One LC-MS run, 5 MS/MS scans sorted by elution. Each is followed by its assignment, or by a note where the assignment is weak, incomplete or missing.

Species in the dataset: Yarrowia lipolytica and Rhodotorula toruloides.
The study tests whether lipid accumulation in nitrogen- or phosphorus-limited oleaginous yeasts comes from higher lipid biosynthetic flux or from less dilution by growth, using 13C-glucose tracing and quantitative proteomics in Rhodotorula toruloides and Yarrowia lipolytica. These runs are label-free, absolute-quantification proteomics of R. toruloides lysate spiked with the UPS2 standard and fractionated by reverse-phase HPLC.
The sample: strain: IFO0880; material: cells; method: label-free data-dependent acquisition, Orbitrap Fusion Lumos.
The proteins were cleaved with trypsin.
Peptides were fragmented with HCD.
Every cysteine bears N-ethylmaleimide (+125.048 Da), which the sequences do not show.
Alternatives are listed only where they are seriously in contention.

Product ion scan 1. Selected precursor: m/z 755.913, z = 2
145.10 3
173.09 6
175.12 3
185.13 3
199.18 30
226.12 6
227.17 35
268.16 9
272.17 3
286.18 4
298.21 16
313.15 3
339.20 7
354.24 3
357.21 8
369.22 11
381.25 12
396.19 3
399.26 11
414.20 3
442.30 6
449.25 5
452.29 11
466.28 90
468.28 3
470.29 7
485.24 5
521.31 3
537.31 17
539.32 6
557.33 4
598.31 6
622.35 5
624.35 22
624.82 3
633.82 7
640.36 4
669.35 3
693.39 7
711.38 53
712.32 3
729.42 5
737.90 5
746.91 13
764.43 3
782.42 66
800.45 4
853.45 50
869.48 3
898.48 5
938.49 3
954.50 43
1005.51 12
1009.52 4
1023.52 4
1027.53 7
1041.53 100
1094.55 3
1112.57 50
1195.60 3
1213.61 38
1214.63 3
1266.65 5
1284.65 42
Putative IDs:
- LLATASTAASSAPPPR, probability 0.99
Calculated mass: 1509.8151 Da
Backbone bonds with an ion: 14 of 15
Order not fixed by the main ion series: none
Peak labels: 145.10 is internal AT-CO; 173.09 is internal AT; 175.12 is y1+; 185.13 is internal LA; 199.18 is a2+; 227.17 is b2+; 268.16 is internal LAT-H2O; 272.17 is y2+; 286.18 is internal LAT; 298.21 is b3+; 357.21 is internal LATA; 369.22 is y3+; 381.25 is b4-H2O+; 399.26 is b4+; 442.30 is a5+; 449.25 is y4-NH3+; 452.29 is b5-H2O+; 466.28 is y4+; 470.29 is b5+; 537.31 is y5+; 539.32 is b6-H2O+; 557.33 is b6+; 624.35 is y6+; 633.82 is y14-H2O++; 640.36 is b7-H2O+; 711.38 is y7+; 729.42 is b8+; 746.91 is precursor-H2O++; 782.42 is y8+; 800.45 is b9+; 853.45 is y9+; 869.48 is b10-H2O+; 954.50 is y10+; 1023.52 is y11-H2O+; 1027.53 is b12-H2O+; 1041.53 is y11+; 1094.55 is y12-H2O+; 1112.57 is y12+; 1195.60 is y13-H2O+; 1213.61 is y13+; 1266.65 is y14-H2O+; 1284.65 is y14+

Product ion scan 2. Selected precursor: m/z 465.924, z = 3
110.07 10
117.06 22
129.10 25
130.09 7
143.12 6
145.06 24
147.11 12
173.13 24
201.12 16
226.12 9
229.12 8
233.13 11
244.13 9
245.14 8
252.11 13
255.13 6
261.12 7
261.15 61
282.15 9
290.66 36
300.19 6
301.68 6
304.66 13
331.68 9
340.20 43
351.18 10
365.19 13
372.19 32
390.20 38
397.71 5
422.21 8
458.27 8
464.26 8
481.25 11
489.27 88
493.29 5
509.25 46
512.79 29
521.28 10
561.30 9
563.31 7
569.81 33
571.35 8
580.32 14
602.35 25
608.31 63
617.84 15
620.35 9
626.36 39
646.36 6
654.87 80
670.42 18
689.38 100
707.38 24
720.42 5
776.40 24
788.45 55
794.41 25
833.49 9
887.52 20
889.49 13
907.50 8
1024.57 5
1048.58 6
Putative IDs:
- SGLNHVVSLVENK, probability 0.99
Calculated mass: 1394.7518 Da
Backbone bonds with an ion: 12 of 12
Order not fixed by the main ion series: none
Peak labels: 110.07 is immonium H; 117.06 is a2+; 129.10 is y1-H2O+; 130.09 is y1-NH3+; 145.06 is b2+; 147.11 is y1+; 173.13 is internal SL-CO; 201.12 is internal SL; 229.12 is internal VE; 244.13 is y2-NH3+; 245.14 is y4++; 252.11 is internal NH; 255.13 is b5++; 261.15 is y2+; 300.19 is internal VSL; 301.68 is y5++; 304.66 is b6++; 351.18 is internal NHV; 365.19 is internal LNH; 372.19 is b4+; 390.20 is y3+; 397.71 is b8++; 422.21 is internal GLNH; 464.26 is internal LNHV; 481.25 is a5+; 489.27 is y4+; 509.25 is b5+; 512.79 is y9++; 561.30 is y10-NH3++; 569.81 is y10++; 580.32 is a6+; 602.35 is y5+; 608.31 is b6+; 617.84 is y11-NH3++; 626.36 is y11++; 646.36 is y12-NH3++; 654.87 is y12++; 689.38 is y6+; 707.38 is b7+; 776.40 is b8-H2O+; 788.45 is y7+; 794.41 is b8+; 887.52 is y8+; 889.49 is b9-H2O+; 907.50 is b9+; 1024.57 is y9+

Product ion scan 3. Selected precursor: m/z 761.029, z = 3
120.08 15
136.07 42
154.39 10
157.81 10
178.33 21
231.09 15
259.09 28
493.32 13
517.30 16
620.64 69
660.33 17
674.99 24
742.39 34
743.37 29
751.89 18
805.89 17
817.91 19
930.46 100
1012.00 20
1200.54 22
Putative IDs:
- EEYPQALLHFEDFGVSNASK, probability 0.60
Peak labels: 120.08 is immonium F; 136.07 is immonium Y; 231.09 is a2+; 259.09 is b2+; 620.64 is y17+++; 674.99 is y18+++; 817.91 is y15++; 930.46 is y17++; 1012.00 is y18++; 1200.54 is y11+

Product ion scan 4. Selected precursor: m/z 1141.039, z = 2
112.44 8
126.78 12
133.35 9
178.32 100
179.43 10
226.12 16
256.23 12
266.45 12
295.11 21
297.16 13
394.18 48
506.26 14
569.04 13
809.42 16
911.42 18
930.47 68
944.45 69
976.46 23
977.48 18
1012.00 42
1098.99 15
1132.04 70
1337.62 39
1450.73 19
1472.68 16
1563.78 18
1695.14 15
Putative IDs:
- EEYPQALLHFEDFGVSNASK, probability 0.90
Calculated mass: 2280.0699 Da
Backbone bonds with an ion: 6 of 19
Order not fixed by the main ion series: P4-A6, H9-D12, F13-V15, S16-K20
Peak labels: 297.16 is internal PQA; 506.26 is y5+; 809.42 is y8+; 930.47 is y17++; 1012.00 is y18++; 1132.04 is precursor-H2O++; 1337.62 is y12+; 1472.68 is b12+; 1563.78 is y14+

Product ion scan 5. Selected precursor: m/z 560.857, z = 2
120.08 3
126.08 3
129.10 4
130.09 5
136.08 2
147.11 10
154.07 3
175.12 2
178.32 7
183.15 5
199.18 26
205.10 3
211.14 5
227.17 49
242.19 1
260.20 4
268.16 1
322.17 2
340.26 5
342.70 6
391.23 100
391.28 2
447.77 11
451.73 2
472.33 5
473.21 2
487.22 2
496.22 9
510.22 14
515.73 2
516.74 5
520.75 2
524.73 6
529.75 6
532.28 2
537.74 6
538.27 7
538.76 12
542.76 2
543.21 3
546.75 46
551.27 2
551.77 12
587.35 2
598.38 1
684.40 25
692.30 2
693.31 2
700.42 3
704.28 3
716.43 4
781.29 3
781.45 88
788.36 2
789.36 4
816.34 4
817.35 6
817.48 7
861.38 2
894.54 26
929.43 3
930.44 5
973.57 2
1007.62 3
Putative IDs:
- ILLPPDLLAR, probability 0.98
Calculated mass: 1119.7016 Da
Backbone bonds with an ion: 7 of 9
Order not fixed by the main ion series: L7-A9
Peak labels: 175.12 is y1+; 183.15 is internal LP-CO; 199.18 is a2+; 211.14 is internal LP; 227.17 is b2+; 340.26 is b3+; 342.70 is y6++; 391.23 is y7++; 447.77 is y8++; 472.33 is y4+; 587.35 is y5+; 684.40 is y6+; 781.45 is y7+; 894.54 is y8+; 1007.62 is y9+